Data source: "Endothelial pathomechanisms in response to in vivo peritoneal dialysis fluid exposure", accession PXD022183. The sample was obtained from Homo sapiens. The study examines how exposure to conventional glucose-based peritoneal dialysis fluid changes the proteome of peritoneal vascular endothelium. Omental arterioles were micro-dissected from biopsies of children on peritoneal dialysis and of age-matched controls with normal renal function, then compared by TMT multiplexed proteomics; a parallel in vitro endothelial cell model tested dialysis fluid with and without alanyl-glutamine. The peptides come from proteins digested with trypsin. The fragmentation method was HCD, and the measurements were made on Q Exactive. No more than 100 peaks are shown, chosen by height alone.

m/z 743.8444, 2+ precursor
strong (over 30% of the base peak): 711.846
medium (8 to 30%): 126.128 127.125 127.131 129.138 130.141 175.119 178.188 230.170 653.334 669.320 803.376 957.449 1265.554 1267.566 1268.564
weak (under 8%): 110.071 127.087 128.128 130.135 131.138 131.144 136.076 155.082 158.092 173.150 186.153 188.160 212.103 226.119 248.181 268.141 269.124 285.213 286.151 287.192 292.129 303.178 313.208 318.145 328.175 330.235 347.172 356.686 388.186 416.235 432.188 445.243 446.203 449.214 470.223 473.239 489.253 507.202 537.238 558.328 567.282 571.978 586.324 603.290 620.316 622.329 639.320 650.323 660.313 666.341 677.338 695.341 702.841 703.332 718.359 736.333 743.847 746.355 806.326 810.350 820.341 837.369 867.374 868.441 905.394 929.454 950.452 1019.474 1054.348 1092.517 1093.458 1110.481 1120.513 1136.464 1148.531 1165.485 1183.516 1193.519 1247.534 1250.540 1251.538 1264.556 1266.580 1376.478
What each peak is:
y1 +R: 175.119
y2 +Q: 303.178
y5 +PGY: 620.316
y6 +G: 677.338
y7 +C[Carbamidomethyl]: 837.369
y8 +I: 950.452
y9 +C[Carbamidomethyl]: 1110.481
b2 +[TMT6plex]-M[Oxidation]C[Carbamidomethyl]: 537.238
b3 +I: 650.323
b4 +C[Carbamidomethyl]: 810.350
b5 +G: 867.374
y1-NH3: 158.092
y2-NH3: 286.151
y3-NH3: 449.214
y5-NH3: 603.290
y6-NH3: 660.313
y7-NH3: 820.341
y9-NH3: 1093.458
b2-CH4SO: 473.239
b3-CH4SO: 586.324
b4-CH4SO: 746.355
b5-CH4SO: 803.376
b7-CH4SO: 957.449
b8-CH4SO: 1120.513
a3: 622.329
p-CH4SO++: 711.846
p++: 743.847
Imm-Y: 136.076
intact tag: 230.170
reporter ion: 126.128
reporter ion: 127.125
reporter ion: 127.131
reporter ion: 128.128
reporter ion: 129.138
reporter ion: 130.135
reporter ion: 130.141
reporter ion: 131.138
reporter ion: 131.144
Likeliest peptide: [TMT6plex]-M[Oxidation]C[Carbamidomethyl]IC[Carbamidomethyl]GPGYQR, 99%
PTMs: a TMT 6/10/11-plex tag on the N-terminus, oxidation on M1, carbamidomethylation on C2 and carbamidomethylation on C4 | Formula: C58[13C]4H100N17[15N]O18S3 | Share of listed intensity explained: 62% | Source protein: Fibrillin-1 (FBN1, P35555) | Residues: 2273-2282 | Taxon: Homo sapiens | Precursor neutral mass: 1485.674 Da | Specificity: one end was not made by the enzyme